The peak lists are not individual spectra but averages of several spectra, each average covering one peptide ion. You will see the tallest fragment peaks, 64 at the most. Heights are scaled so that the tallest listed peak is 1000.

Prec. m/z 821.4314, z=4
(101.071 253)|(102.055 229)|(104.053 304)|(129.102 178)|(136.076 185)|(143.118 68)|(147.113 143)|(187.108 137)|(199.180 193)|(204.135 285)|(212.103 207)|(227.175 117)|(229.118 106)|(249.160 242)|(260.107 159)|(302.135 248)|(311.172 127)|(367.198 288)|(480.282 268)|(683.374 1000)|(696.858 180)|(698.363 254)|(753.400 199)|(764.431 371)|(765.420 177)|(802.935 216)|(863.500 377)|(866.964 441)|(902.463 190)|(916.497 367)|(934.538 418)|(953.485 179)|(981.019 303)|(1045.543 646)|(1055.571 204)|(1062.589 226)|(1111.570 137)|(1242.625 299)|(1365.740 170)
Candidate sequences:
* IITDNLKQEEHAIVQVEEMQAVNAVLYGK: firm
Mods: none | Formula: C144H236N38O47S | Theoretical neutral mass: 3281.6966 Da | Explained intensity: 67% | Order not fixed by the main ion series: T3-E9, E10-A12, N23-V25
Annotation: 1045.543 (b18^2), 866.964 (b15^2), 934.538 (y9), 863.500 (y8), 764.431 (y7), 916.497 (b16^2), 104.053 (Imm-M), 981.019 (b17^2), 367.198 (y3), 204.135 (y2), 480.282 (y4), 101.071 (Imm-Q), 102.055 (Imm-E), 1062.589 (y10), 802.935 (b14^2), 1055.571 (b9), 753.400 (b13^2), 199.180 (a2), 136.076 (Imm-Y), 696.858 (b12^2), 129.102 (y1-H2O), 260.107 (MQ internal), 147.113 (y1), 187.108 (y2-NH3), 227.175 (b2), 229.118 (VE internal)

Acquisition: The sample material stems from Escherichia coli. For these spectra the fragmentation method was HCD.